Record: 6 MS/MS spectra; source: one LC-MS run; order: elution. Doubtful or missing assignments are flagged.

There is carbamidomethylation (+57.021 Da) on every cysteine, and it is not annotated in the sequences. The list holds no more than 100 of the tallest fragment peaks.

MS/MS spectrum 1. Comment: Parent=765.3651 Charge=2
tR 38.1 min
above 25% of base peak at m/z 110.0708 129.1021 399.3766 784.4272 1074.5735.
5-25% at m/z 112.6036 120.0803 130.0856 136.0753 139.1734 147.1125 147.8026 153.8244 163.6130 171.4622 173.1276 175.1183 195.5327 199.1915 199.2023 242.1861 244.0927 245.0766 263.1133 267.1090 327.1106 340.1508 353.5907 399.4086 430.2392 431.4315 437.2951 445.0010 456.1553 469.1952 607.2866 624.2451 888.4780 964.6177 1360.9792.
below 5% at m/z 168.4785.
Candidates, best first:
* [Acetyl]-M[Oxidation]HESVTANIENVK (moderate)
Ions assigned: 110.0708 Imm-H | 129.1021 y1-H2O | 130.0856 y1-NH3 | 147.1125 y1 | 263.1133 b2-CH4SO | 327.1106 b2 | 456.1553 b3 | 624.2451 b5-H2O | 888.4780 y8 | 1074.5735 y10

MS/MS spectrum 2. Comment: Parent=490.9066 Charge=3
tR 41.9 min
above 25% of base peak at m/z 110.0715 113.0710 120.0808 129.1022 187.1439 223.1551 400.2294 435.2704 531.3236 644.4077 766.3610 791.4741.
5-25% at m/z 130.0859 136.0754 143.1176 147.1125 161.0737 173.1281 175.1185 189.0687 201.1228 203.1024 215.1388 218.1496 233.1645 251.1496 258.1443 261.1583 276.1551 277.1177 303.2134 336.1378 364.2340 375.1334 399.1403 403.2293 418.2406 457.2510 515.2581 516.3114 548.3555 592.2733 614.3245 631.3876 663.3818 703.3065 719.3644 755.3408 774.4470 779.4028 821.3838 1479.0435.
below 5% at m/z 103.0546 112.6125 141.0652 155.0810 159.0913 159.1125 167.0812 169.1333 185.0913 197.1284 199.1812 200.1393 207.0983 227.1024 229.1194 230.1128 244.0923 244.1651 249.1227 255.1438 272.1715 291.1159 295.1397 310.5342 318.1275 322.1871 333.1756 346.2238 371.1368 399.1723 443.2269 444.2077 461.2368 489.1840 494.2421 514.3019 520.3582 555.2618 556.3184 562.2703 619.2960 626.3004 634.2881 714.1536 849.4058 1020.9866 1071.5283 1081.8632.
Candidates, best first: none found
Some peaks fit a peptide that may have been co-isolated: HIIALTTQMQDAK, charge 3, m/z 490.60; its peaks: 147.1125 y1 | 218.1496 y2 | 251.1496 b2 | 333.1756 y3 | 364.2340 b3 | 435.2704 b4 | 461.2368 y4 | 548.3555 b5 | 592.2733 y5 | 821.3838 y7

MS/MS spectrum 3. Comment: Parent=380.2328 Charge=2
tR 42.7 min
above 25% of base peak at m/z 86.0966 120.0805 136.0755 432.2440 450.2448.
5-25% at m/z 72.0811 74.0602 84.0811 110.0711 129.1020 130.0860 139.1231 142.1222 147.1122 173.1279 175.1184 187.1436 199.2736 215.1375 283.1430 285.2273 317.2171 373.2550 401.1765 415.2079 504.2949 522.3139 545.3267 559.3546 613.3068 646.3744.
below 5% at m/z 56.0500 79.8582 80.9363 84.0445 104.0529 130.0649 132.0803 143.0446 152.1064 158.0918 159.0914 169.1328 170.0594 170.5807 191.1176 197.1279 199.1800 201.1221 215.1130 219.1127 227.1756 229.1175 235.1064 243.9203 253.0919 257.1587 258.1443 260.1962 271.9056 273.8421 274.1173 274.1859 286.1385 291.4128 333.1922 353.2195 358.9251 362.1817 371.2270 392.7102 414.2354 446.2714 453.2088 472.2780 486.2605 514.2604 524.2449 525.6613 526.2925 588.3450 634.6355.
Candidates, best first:
* TLIDGLK (moderate)
* TIIDGLK (very low)
The sequence fits with Ile and with Leu.
Ions assigned (best match): 74.0602 a1 | 84.0811 Imm-K-NH3 | 86.0966 Imm-L/I | 129.1020 y1-H2O | 130.0860 y1-NH3 | 147.1122 y1 | 187.1436 a2 | 197.1279 b2-H2O | 215.1375 b2 | 260.1962 y2 | 286.1385 int IDG | 317.2171 y3 | 371.2270 p-H2O++ | 414.2354 y4-H2O | 432.2440 y4 | 545.3267 y5
Probably mixed in: SLHDAIMVVR, charge 3, m/z 380.88; its peaks: 175.1184 y1 | 201.1221 b2 | 274.1859 y2 | 373.2550 y3 | 453.2088 b4 | 504.2949 y4 | 524.2449 b5

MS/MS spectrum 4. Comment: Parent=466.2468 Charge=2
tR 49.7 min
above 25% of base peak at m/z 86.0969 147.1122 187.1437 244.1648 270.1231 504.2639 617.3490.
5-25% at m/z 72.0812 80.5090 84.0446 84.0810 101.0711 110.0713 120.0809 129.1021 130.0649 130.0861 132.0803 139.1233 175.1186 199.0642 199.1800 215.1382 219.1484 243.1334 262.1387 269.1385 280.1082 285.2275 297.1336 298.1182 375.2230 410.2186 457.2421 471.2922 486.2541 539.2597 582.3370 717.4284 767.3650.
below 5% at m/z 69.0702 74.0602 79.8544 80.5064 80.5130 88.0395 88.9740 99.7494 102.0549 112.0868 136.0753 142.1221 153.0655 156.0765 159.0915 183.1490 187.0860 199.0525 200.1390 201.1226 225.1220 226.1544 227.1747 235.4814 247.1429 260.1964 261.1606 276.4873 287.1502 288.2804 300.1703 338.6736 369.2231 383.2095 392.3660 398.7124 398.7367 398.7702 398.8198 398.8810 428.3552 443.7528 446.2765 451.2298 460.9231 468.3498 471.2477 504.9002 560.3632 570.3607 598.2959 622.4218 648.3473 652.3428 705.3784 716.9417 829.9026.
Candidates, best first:
* QWLELDK (high)
Error: -2.2 ppm
Bond coverage: 5 of 6
Residues the ladder does not order: Q1-W2
Ions assigned: 84.0446 Imm-E-H2O | 84.0810 Imm-K-NH3 | 86.0969 Imm-L/I | 88.0395 Imm-D | 101.0711 a1 | 102.0549 Imm-E | 129.1021 y1-H2O | 130.0861 y1-NH3 | 147.1122 y1 | 159.0915 Imm-W | 215.1382 int LE-CO | 225.1220 int LE-H2O | 243.1334 int LE | 262.1387 y2 | 287.1502 a2 | 297.1336 b2-H2O | 298.1182 b2-NH3 | 300.1703 y5-H2O++ | 375.2230 y3 | 410.2186 b3-H2O | 457.2421 p-H2O++ | 486.2541 y4-H2O | 504.2639 y4 | 539.2597 b4-H2O | 617.3490 y5 | 652.3428 b5-H2O | 767.3650 b6-H2O

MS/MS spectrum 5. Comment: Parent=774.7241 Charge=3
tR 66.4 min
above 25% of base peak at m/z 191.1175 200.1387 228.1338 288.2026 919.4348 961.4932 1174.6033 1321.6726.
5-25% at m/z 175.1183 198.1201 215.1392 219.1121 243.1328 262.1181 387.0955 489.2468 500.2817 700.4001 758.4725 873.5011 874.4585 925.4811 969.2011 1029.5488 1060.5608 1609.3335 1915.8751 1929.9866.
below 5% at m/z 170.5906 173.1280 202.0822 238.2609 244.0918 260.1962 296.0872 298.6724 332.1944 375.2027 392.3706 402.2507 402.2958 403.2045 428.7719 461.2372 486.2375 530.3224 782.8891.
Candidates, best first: unidentified

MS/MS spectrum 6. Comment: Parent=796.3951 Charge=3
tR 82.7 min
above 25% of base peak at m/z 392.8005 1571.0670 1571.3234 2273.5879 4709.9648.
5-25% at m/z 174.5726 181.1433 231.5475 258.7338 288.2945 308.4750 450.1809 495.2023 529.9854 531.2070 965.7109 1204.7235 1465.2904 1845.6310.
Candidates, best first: no reliable match

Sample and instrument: The origin of the sample is Schistosoma mansoni. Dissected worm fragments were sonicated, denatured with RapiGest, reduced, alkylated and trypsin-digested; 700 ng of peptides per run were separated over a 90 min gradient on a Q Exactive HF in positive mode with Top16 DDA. Experimental condition: material: esophageal fragment of adult worm; time: adult, 45 days after mouse infection. The proteins underwent trypsin digestion. Instrument for these spectra: Q Exactive HF.